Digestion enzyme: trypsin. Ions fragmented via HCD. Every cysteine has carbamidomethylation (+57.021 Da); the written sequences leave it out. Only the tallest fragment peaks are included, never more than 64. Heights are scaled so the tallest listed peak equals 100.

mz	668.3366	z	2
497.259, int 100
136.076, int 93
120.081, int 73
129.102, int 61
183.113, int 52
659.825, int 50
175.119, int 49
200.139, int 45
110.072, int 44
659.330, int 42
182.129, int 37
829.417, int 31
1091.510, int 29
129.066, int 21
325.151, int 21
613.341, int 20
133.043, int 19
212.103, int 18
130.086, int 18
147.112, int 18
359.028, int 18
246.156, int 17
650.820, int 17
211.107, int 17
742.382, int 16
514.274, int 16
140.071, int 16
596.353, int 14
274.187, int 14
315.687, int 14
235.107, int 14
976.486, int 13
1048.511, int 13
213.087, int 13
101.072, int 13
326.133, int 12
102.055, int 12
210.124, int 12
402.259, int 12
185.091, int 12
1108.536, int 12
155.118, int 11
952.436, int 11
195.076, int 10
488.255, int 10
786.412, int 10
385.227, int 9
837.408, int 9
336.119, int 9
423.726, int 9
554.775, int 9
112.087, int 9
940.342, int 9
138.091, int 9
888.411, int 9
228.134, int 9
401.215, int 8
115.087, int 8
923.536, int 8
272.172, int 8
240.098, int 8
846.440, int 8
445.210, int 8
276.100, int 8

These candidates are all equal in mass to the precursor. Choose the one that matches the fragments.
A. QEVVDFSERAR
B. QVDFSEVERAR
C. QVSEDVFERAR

Result: B, QVDFSEVERAR.

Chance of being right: 99%
Peaks accounted for: a1 (101.07), Imm-E (102.06), Imm-R-17 (112.09), Imm-F (120.08), y1 (175.12), a2 (200.14), b2-18 (210.12), b2-17 (211.11), b2 (228.13), internal FS (235.11), y2 (246.16), y5^2 (315.69), b3-18 (325.15), b3-17 (326.13), y3-17 (385.23), y3 (402.26), y7^2 (423.73), y8-18^2 (488.26), y8^2 (497.26), y4-17 (514.27), y9^2 (554.78), y5-17 (613.34), parent-18^2 (659.33), parent-17^2 (659.83), y6-17 (742.38), y7-17 (829.42), y7 (846.44), y8-17 (976.49), y9-17 (1091.51), y9 (1108.54)